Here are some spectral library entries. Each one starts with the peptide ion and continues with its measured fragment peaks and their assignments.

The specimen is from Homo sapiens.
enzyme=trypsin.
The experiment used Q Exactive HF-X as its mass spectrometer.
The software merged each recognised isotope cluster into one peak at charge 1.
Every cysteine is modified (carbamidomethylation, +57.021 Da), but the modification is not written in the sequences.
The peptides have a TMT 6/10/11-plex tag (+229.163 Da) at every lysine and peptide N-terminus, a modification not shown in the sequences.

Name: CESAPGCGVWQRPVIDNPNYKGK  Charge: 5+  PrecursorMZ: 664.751
133.043 21 imm. C(cam)
155.082 18 internal PG
159.092 13 imm. W
172.108 11
230.171 41 cleaved tag
287.118 11
315.113 11 internal PGC
390.202 21 b1
433.298 19 y2
519.245 30 b2
578.282 14 a3
588.267 41 b3-H2O
606.277 75 b3
649.320 32 a4
659.305 15 b4-H2O
677.315 100 b4
790.557 17 y3
831.389 9 b6
953.621 30 y4
1067.665 21 y5
1164.718 78 y6
1278.761 45 y7
1328.727 39
1393.788 12 y8
1702.994 19 y11
1987.155 14 y13
1992.164 9
2156.206 17 y14-NH3
2173.209 14
2173.235 73 y14
2272.303 11 y15
2312.301 10 y16-NH3
2329.325 54 y16
2390.258 17
2472.331 10 y17-NH3
2489.356 34 y17
2529.354 16 y18-NH3
2546.378 75 y18
2626.405 12 y19-NH3
2643.431 42 y19
Chance of being right: 99%